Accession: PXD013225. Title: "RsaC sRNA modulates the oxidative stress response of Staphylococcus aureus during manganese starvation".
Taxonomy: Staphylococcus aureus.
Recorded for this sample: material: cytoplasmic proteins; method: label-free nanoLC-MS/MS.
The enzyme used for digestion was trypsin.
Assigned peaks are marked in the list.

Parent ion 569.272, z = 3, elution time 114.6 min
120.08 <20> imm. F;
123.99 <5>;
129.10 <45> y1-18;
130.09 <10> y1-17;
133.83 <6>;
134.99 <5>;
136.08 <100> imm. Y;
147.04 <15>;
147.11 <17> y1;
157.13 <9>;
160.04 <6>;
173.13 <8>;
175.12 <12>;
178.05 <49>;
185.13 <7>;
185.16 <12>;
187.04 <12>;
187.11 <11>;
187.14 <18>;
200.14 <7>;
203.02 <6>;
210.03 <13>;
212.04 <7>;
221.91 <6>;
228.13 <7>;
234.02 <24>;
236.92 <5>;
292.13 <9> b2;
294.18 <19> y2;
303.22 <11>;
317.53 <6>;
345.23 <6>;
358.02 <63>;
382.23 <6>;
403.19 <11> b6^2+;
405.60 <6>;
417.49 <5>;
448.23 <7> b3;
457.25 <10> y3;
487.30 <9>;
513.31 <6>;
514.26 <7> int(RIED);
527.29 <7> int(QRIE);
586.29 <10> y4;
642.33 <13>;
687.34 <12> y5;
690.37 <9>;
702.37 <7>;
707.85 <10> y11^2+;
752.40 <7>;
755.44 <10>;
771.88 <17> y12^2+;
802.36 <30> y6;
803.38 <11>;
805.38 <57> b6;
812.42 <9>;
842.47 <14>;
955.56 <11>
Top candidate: YQRIEDVDTEYFK (prob. 0.99)
Modified residues: none
Elemental formula: C77H112N18O26
Theoretical neutral mass: 1704.7995 Da
Share of listed intensity explained: 46%
Bond coverage: 10 of 12
Neutral mass: 1704.794 Da